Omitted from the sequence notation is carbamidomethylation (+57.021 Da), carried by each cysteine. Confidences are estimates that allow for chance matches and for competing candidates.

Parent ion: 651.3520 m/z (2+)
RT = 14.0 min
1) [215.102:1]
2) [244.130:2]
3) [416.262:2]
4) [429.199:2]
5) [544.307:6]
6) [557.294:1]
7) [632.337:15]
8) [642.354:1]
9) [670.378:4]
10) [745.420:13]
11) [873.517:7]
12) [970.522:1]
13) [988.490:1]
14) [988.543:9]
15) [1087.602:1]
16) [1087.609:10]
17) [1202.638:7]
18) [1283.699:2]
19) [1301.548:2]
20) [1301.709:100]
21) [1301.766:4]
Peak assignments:
b2: 215.102
int. DK: 244.130
y4: 416.262
b4: 429.199
y10^2+: 544.307
b5: 557.294
y6: 632.337
prec-H2O^2+: 642.354
b6: 670.378
y7: 745.420
y8: 873.517
y9: 988.543
y10: 1087.609
y11: 1202.638
prec: 1301.709
Leading candidate: VDVDKLSEVAAR
Estimated confidence: near certain
Other contenders: none found
PTMs: none; Calculated mass: 1300.6987 Da; Bonds covered: 7 of 11; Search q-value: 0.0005; Measured neutral mass: 1300.689 Da

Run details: Digestion protease: trypsin. MS/MS on autoflex, fragmentation by CID.